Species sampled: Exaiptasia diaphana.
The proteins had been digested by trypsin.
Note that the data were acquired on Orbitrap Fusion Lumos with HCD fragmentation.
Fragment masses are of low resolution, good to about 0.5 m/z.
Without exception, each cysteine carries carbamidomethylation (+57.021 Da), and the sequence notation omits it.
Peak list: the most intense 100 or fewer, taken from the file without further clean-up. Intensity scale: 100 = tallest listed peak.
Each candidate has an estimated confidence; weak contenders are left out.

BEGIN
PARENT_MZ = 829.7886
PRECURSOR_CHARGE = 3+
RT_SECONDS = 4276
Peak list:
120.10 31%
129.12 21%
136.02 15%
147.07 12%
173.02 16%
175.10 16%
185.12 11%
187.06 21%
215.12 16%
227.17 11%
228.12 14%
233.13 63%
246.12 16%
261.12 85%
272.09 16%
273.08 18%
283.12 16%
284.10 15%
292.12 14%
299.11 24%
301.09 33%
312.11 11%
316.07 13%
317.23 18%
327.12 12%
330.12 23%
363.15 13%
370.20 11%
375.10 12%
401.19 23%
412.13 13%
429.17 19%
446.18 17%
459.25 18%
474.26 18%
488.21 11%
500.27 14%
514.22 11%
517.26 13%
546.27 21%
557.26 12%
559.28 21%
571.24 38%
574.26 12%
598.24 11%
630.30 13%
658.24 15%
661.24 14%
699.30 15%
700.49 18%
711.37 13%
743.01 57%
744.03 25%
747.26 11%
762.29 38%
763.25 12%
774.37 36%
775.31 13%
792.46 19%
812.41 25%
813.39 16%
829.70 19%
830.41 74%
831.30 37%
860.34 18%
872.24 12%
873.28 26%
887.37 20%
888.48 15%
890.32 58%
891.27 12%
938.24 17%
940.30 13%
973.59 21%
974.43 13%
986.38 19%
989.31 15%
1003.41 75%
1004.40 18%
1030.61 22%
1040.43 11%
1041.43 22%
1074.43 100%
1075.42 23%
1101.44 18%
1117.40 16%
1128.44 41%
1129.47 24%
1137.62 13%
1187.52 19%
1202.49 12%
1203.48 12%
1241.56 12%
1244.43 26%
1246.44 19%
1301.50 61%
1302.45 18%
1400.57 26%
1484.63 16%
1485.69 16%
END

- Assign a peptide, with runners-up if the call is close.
  LTDVLAYQVPGKTDVITVDNGIR
Match probability: 99%
Other contenders: none close

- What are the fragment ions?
  1003.41 [b9]; 743.01 [y14++]; 571.24 [y16+++]; 774.37 [y7]; 330.12 [b3]; 973.59 [y18++]; 187.06 [a2]; 887.37 [y8]; 1187.52 [y22++]; 429.17 [b4]; 986.38 [y9]; 459.25 [y4]; 1101.44 [y10]; 1004.40 [b9 M+1]; 938.24 [y17++]; 175.10 [y1]; 1484.63 [y14]; 1485.69 [y14 M+1]; 215.12 [b2]; 136.02 [immonium Y]; 775.31 [y7 M+1]; 1202.49 [y11]; 557.26 [y5-NH3]; 574.26 [y5]; 312.11 [b3-H2O]

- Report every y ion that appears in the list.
  y1, y4, y5, y7, y8, y9, y10, y11, y14, y16, y17, y18 and y22.

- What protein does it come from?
  acetyl-CoA C-acyltransferase (A0A913Y547), residues 262 to 284.